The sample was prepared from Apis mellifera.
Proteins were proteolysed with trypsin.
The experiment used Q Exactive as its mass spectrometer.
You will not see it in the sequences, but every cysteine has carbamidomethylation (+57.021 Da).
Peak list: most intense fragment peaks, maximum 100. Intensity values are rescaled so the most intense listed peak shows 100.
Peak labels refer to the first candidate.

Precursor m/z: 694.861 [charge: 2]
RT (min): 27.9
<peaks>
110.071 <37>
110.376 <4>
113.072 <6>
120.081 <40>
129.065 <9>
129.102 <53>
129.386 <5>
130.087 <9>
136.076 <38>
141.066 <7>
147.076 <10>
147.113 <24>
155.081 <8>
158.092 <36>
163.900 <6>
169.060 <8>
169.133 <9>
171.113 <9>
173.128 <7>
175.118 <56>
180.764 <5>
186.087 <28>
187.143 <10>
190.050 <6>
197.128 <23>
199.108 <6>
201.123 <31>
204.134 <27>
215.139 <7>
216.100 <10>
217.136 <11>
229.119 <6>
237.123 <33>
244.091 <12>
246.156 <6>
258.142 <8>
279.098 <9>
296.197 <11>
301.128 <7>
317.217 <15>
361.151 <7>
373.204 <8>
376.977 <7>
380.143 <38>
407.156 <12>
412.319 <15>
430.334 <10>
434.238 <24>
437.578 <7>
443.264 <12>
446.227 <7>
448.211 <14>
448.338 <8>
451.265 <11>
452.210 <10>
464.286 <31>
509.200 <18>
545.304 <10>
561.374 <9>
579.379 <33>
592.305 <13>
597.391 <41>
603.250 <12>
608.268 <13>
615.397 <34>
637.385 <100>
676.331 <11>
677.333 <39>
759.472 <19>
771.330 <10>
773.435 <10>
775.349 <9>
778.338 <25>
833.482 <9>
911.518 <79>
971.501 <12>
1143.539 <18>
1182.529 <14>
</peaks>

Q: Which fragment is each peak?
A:
mz,ion
147.11,y1
204.13,y2
317.22,y3
464.29,y4
759.47,y7
186.09,b2
129.10,y1-H2O
130.09,y1-NH3
169.06,b2-NH3
158.09,a2
120.08,immonium F

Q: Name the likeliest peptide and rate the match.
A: NADNSQPVVFIGK
Conf.: almost certain, 99%
Could also be: none found

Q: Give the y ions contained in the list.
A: y1, y2, y3, y4 and y7.